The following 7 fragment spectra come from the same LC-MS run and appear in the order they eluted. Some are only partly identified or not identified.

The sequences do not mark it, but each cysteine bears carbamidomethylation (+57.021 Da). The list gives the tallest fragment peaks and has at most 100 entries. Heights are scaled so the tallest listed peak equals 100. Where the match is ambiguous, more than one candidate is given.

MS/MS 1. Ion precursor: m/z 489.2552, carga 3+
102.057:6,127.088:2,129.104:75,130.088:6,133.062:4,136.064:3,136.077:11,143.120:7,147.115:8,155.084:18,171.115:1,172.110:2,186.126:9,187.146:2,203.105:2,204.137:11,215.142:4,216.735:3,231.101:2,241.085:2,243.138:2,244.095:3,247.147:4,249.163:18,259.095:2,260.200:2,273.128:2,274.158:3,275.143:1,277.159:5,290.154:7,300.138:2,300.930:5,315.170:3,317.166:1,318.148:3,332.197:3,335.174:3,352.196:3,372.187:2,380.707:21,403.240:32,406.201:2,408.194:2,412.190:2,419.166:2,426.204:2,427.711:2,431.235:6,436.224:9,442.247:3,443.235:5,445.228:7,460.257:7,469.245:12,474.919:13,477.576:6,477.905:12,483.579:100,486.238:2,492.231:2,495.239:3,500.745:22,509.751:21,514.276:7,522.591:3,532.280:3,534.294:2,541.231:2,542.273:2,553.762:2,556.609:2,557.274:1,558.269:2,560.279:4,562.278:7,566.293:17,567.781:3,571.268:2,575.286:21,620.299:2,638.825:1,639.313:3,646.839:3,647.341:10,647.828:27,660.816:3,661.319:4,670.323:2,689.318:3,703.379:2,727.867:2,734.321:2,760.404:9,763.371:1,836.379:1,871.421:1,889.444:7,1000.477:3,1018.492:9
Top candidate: (carb)-KYIEEGKDQQGK
Probability: 90%
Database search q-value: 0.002
Protein's organism: Carnobacterium divergens
Order not fixed by the main ion series: none
Annotation:
- 147.115: y1
- 204.137: y2
- 332.197: y3
- 460.257: y4
- 575.286: y5
- 703.379: y6
- 352.196: y6^2
- 760.404: y7
- 380.707: y7^2
- 889.444: y8
- 445.228: y8^2
- 1018.492: y9
- 509.751: y9^2
- 566.293: y10^2
- 647.828: y11^2
- 172.110: b1
- 335.174: b2
- 763.371: b6
- 567.781: b9^2
- 129.104: y1-H2O
- 130.088: y1-NH3
- 186.126: y2-H2O
- 315.170: y3-NH3
- 442.247: y4-H2O
- 443.235: y4-NH3
- 557.274: y5-H2O
- 436.224: y8-H2O^2
- 1000.477: y9-H2O
- 500.745: y9-H2O^2
- 638.825: y11-H2O^2
- 639.313: y11-NH3^2
- 317.166: b2-H2O
- 318.148: b2-NH3
- 431.235: b3-NH3
- 560.279: b4-NH3
- 689.318: b5-NH3
- 495.239: b8-NH3^2
- 483.579: parent-NH3^3
- 215.142: internal IE-CO
- 231.101: internal EE-CO
- 241.085: internal EE-H2O
- 243.138: internal IE
- 244.095: internal DQ
- 249.163: internal YI-CO
- 259.095: internal EE
- 277.159: internal YI
- 406.201: internal YIE
- 102.057: E immonium
- 136.077: Y immonium

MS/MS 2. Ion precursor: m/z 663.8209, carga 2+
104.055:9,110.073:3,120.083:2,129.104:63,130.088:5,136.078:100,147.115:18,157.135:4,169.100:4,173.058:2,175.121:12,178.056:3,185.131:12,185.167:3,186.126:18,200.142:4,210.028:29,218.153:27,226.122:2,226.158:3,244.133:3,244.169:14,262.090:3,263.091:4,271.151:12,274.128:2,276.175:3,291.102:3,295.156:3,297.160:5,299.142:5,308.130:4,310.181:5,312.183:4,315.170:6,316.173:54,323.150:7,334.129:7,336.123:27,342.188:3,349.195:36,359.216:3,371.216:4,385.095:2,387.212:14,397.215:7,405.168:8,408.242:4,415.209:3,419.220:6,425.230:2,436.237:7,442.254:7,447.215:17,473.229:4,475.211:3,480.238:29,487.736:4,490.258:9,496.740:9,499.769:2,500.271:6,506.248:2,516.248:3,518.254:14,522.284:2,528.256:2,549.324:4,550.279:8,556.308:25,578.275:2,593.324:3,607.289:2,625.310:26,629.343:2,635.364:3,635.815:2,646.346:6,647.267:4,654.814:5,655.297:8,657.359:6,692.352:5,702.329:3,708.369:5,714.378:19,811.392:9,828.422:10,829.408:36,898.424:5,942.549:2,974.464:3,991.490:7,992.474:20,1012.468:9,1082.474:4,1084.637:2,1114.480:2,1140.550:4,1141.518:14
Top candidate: KDGMMAPGYMPK isolated at M+1
Probability: 30%
Annotation:
- 147.115: y1
- 244.169: y2
- 692.352: y6
- 244.133: b2
- 1082.474: b10
- 129.104: y1-H2O
- 130.088: y1-NH3
- 226.158: y2-H2O
- 578.275: y5-NH3
- 226.122: b2-H2O
- 104.055: M immonium
- 136.078: Y immonium

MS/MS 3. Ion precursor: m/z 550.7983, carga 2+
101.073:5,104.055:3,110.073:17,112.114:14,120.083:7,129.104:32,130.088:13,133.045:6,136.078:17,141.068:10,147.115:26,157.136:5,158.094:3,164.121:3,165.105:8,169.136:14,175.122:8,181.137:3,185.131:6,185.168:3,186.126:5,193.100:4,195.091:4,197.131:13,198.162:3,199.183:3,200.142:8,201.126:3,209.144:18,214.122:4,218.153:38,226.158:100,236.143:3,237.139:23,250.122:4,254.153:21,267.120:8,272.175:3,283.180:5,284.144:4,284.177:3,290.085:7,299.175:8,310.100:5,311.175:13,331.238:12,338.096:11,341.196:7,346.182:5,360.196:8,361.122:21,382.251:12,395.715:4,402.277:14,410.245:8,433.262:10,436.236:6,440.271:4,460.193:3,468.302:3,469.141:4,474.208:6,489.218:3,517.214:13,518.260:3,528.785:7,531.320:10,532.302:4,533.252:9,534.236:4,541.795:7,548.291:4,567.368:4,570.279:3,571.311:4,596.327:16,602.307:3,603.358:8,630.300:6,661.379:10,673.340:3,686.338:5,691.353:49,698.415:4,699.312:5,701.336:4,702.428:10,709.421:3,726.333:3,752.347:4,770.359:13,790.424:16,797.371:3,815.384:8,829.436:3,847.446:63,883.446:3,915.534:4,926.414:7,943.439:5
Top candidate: GT(-h2o)IGVCEAIAK
Probability: 90%
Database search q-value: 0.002
Protein's organism: Carnobacterium divergens
Order not fixed by the main ion series: G1-T2
Annotation:
- 147.115: y1
- 218.153: y2
- 331.238: y3
- 402.277: y4
- 531.320: y5
- 691.353: y6
- 346.182: y6^2
- 790.424: y7
- 395.715: y7^2
- 847.446: y8
- 141.068: b2
- 254.153: b3
- 311.175: b4
- 410.245: b5
- 570.279: b6
- 770.359: b8
- 883.446: b9
- 129.104: y1-H2O
- 130.088: y1-NH3
- 200.142: y2-H2O
- 201.126: y2-NH3
- 673.340: y6-H2O
- 829.436: y8-H2O
- 236.143: b3-H2O
- 752.347: b8-H2O
- 226.158: a3
- 283.180: a4
- 382.251: a5
- 541.795: parent-H2O^2
- 157.136: internal AI-CO
- 169.136: internal T(-h2o)I-CO
- 185.131: internal AI
- 197.131: internal T(-h2o)I
- 290.085: internal CE
- 361.122: internal CEA
- 460.193: internal VCEA
- 474.208: internal CEAI
- 133.045: C(cam) immonium

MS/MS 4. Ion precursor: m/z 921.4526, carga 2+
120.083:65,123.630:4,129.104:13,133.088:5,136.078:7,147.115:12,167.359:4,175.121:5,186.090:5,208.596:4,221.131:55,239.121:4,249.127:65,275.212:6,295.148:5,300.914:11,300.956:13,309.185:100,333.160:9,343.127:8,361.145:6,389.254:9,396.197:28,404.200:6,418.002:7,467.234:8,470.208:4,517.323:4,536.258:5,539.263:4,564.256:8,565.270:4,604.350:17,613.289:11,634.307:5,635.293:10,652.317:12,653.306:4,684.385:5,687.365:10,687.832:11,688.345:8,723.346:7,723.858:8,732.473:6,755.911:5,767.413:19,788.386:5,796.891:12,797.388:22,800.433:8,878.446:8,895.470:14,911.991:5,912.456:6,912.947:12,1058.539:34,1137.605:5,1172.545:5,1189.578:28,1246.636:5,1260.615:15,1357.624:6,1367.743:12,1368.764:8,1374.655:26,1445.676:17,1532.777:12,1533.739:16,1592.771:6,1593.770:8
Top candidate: TFFANAMYQYSQNKK isolated at M+1
Probability: 99%
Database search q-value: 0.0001
Protein's organism: Carnobacterium divergens
Order not fixed by the main ion series: T1-F2
Annotation:
- 147.115: y1
- 275.212: y2
- 389.254: y3
- 517.323: y4
- 604.350: y5
- 767.413: y6
- 895.470: y7
- 1058.539: y8
- 1189.578: y9
- 1260.615: y10
- 1374.655: y11
- 687.832: y11^2
- 723.346: y12^2
- 1592.771: y13
- 796.891: y13^2
- 249.127: b2
- 396.197: b3
- 467.234: b4
- 652.317: b6
- 129.104: y1-H2O
- 878.446: y7-NH3
- 1172.545: y9-NH3
- 1357.624: y11-NH3
- 788.386: y13-NH3^2
- 564.256: b5-NH3
- 634.307: b6-H2O
- 635.293: b6-NH3
- 221.131: a2
- 186.090: internal AN
- 295.148: internal FF
- 333.160: internal FAN
- 404.200: internal FANA
- 120.083: F immonium
- 136.078: Y immonium
- 797.388: y13^2+i
- 1593.770: y13+i

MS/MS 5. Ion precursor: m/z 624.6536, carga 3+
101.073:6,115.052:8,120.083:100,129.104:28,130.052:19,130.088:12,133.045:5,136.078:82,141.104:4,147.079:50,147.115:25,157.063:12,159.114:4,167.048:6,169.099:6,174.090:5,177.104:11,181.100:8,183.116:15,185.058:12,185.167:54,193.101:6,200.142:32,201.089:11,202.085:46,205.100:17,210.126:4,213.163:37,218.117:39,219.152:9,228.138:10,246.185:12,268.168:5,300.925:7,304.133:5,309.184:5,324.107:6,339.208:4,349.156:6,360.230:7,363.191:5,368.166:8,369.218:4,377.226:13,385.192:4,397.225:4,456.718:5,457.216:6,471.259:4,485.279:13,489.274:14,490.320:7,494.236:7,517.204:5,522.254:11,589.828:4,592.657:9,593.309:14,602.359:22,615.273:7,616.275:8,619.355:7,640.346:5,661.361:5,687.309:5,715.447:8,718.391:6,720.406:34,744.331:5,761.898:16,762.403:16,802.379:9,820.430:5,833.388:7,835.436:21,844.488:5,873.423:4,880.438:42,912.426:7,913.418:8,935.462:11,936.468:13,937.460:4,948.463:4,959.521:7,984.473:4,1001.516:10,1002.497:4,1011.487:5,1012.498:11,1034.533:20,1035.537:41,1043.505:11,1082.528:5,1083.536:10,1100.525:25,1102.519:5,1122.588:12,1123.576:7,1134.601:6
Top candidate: SNFSNAKYDELLENVK isolated at M+1
Probability: 99%
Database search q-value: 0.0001
Order not fixed by the main ion series: S1-N2, A6-K7
Annotation:
- 147.115: y1
- 246.185: y2
- 360.230: y3
- 489.274: y4
- 602.359: y5
- 715.447: y6
- 844.488: y7
- 959.521: y8
- 1122.588: y9
- 661.361: y11^2
- 718.391: y12^2
- 761.898: y13^2
- 835.436: y14^2
- 202.085: b2
- 349.156: b3
- 912.426: b8
- 456.718: b8^2
- 129.104: y1-H2O
- 130.088: y1-NH3
- 471.259: y4-H2O
- 185.058: b2-NH3
- 174.090: a2
- 120.083: F immonium
- 136.078: Y immonium
- 457.216: b8^2+i
- 762.403: y13^2+i

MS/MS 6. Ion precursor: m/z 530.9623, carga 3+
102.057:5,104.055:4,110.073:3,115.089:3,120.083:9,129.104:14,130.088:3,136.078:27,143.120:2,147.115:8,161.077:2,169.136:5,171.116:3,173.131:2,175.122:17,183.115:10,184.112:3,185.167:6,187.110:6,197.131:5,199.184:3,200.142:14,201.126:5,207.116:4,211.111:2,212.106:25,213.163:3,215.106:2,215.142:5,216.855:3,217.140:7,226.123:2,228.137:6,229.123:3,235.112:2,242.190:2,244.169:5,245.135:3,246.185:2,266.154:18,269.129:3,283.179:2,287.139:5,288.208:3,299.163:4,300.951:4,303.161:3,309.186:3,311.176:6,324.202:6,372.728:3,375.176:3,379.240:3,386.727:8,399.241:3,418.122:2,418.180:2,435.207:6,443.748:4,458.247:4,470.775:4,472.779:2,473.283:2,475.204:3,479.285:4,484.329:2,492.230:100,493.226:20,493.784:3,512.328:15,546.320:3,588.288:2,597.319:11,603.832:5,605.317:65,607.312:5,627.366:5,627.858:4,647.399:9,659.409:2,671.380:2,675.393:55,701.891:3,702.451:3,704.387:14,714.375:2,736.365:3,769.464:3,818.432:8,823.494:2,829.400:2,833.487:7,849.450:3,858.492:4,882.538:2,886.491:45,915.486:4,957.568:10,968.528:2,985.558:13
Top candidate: LREIYPNVLGMER isolated at M+1
Probability: 99%
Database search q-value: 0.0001
Order not fixed by the main ion series: L1-E3, M11-E12
Annotation:
- 175.122: y1
- 435.207: y3
- 492.230: y4
- 605.317: y5
- 303.161: y5^2
- 704.387: y6
- 818.432: y7
- 915.486: y8
- 458.247: y8^2
- 399.241: b3
- 512.328: b4
- 675.393: b5
- 386.727: b6^2
- 886.491: b7
- 443.748: b7^2
- 985.558: b8
- 287.139: y2-NH3
- 418.180: y3-NH3
- 475.204: y4-NH3
- 588.288: y5-NH3
- 968.528: b8-NH3
- 484.329: a4
- 647.399: a5
- 858.492: a7
- 957.568: a8
- 143.120: internal LG-CO
- 171.116: internal LG
- 184.112: internal PN-CO
- 185.167: internal VL-CO
- 212.106: internal PN
- 213.163: internal VL
- 311.176: internal PNV
- 102.057: E immonium
- 104.055: M immonium
- 136.078: Y immonium

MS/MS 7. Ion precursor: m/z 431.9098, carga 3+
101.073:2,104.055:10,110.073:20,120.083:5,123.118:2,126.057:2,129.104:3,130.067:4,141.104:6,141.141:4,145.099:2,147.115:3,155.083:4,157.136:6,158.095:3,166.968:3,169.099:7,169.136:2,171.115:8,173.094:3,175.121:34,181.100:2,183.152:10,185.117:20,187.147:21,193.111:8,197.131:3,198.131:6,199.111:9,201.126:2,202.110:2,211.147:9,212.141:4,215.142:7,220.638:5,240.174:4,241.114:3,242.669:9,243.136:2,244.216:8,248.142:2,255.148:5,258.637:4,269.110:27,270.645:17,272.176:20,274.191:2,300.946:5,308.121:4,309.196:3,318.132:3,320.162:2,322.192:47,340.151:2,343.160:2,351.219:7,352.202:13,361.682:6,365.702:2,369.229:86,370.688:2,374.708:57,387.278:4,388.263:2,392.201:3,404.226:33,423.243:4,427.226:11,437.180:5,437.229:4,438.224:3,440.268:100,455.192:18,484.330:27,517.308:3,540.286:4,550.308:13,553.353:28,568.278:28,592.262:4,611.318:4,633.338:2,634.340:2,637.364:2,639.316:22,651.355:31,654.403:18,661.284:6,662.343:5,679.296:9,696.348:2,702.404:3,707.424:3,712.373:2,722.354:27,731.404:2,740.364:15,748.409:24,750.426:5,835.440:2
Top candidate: HMWLATIAPPR isolated at M+1
Probability: 99%
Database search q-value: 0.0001
Order not fixed by the main ion series: H1-M2
Annotation:
- 175.121: y1
- 272.176: y2
- 369.229: y3
- 185.117: y3^2
- 440.268: y4
- 220.638: y4^2
- 553.353: y5
- 654.403: y6
- 269.110: b2
- 455.192: b3
- 568.278: b4
- 639.316: b5
- 320.162: b5^2
- 740.364: b6
- 370.688: b6^2
- 427.226: b7^2
- 158.095: y1-NH3
- 255.148: y2-NH3
- 351.219: y3-H2O
- 352.202: y3-NH3
- 423.243: y4-NH3
- 707.424: y7-H2O
- 437.180: b3-H2O
- 722.354: b6-H2O
- 361.682: b6-H2O^2
- 835.440: b7-H2O
- 241.114: a2
- 540.286: a4
- 611.318: a5
- 712.373: a6
- 141.104: internal AP-CO
- 145.099: internal AT-CO
- 155.083: internal AT-H2O
- 169.099: internal AP
- 173.094: internal AT
- 187.147: internal TI-CO
- 197.131: internal TI-H2O
- 215.142: internal TI
- 318.132: internal MW
- 104.055: M immonium
- 110.073: H immonium

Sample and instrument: Recorded for this sample: material: bacterial cells; medium: meat simulation medium; time: exponential growth phase. The peptides come from proteins digested with trypsin. Acquisition: HCD on Q Exactive HF-X.